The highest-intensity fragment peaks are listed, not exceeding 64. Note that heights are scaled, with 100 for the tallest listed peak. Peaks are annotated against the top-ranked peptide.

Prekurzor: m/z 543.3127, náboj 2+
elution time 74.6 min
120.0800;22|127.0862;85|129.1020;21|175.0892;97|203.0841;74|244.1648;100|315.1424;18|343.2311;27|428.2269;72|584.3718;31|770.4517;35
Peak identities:
129.1020,y1-H2O
175.0892,a2
203.0841,b2
244.1648,y2
315.1424,int(WQ)
343.2311,y3
428.2269,int(LWQ)
584.3718,y5
770.4517,y6
Possible peptides:
- AMLWQIVPK: 99%
Calculated monoisotopic mass: 1084.6103 Da; Error: +0.5 ppm; Intensity explained: 82%; Bond coverage: 5 of 8; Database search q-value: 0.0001; Organism: Vibrio cholerae; Residues the ladder does not order: A1-M2, Q5-I6, P8-K9

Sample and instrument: This one is from Vibrio cholerae O1 biovar El Tor str. N16961. Co-immunoprecipitation proteomics to identify proteins binding the small protein VcdP in Vibrio cholerae. Wild-type cells carrying an empty vector control or a SPA-tagged VcdP over-expression plasmid were pulled down with anti-FLAG antibody, in three replicates each. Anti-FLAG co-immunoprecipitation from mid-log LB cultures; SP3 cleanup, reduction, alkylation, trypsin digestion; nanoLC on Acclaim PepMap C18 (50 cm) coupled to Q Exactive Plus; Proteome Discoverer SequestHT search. Digestion protease: trypsin. MS instrument: Q Exactive Plus | fragmentation: HCD.